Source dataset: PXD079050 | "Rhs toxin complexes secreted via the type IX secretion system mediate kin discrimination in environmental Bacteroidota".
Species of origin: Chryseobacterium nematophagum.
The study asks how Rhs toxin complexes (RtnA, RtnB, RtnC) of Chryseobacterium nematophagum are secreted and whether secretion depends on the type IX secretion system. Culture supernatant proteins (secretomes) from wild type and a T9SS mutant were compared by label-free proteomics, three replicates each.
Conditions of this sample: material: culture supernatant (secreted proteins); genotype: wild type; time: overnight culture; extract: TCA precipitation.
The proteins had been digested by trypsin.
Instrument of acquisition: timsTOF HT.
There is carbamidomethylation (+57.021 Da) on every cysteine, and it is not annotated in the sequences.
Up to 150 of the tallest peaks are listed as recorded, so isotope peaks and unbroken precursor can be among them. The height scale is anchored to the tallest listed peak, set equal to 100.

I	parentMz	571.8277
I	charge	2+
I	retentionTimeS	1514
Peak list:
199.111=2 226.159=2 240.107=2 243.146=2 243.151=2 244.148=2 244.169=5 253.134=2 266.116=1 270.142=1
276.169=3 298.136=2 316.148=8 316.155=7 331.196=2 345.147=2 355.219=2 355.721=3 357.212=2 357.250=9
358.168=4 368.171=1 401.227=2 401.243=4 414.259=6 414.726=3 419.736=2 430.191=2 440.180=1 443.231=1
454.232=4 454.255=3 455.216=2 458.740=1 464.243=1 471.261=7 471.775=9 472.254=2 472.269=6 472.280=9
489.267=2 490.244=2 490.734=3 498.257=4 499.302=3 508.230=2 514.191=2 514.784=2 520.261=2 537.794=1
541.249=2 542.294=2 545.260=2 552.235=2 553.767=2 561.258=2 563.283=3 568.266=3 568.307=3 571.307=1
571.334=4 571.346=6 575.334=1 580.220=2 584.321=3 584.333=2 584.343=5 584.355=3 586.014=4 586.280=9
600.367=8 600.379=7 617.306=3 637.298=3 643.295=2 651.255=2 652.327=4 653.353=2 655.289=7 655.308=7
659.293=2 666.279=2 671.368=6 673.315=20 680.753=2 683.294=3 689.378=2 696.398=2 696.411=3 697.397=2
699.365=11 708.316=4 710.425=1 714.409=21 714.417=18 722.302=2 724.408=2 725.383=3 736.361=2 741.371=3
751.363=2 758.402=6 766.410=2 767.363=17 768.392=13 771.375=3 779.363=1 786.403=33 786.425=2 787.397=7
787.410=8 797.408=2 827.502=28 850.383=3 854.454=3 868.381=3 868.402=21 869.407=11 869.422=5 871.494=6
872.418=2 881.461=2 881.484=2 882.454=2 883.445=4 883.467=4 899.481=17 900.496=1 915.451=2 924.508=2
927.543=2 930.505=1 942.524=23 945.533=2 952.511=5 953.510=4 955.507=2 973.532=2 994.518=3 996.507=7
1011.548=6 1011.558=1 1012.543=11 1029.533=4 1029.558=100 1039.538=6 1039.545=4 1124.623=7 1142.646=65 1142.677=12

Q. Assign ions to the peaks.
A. 244.169 = y2 +PK; 357.250 = y3 +L; 472.280 = y4 +D; 600.367 = y5 +K; 714.417 = y6 +N; 827.502 = y7 +I; 414.259 = y7++; 942.524 = y8 +D; 471.775 = y8++; 1029.558 = y9 +S; 316.148 = b3 +ISD; 671.368 = b6 +INK; 786.403 = b7 +D; 899.481 = b8 +L; 696.398 = y6-H2O; 924.508 = y8-H2O; 1011.548 = y9-H2O; 1012.543 = y9-NH3; 298.136 = b3-H2O; 653.353 = b6-H2O; 768.392 = b7-H2O; 881.484 = b8-H2O; 758.402 = a7; 871.494 = a8; 1142.646 = precursor; 243.146 = internal NK; 357.212 = internal KDL; 430.191 = internal SDIN; 471.261 = internal DINK; 697.397 = y6-H2O iso1; 787.410 = b7 iso1

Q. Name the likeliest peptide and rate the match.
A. ISDINKDLPK
Confidence: almost certain, 99%